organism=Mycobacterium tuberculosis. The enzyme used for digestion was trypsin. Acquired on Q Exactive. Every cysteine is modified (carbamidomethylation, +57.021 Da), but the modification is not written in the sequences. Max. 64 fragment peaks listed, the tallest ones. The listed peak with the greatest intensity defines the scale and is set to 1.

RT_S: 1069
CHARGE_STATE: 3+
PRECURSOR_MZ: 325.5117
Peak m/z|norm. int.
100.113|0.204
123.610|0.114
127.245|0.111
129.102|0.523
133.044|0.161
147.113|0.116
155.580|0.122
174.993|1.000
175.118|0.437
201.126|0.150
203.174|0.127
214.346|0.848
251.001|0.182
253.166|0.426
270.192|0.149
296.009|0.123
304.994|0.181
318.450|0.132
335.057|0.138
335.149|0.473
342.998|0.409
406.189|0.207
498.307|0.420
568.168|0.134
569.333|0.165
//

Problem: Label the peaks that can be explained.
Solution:
| m/z | ion |
|---|---|
| 175.118 | y(1) |
| 335.149 | y(2) |
| 406.189 | y(3) |
| 270.192 | b(2) |
| 498.307 | b(4) |
| 569.333 | b(5) |
| 253.166 | b(2)-NH3 |
| 133.044 | imm. C(cam) |

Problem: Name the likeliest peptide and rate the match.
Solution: LRLDAACR, 0.99

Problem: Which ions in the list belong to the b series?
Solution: b2, b4 and b5.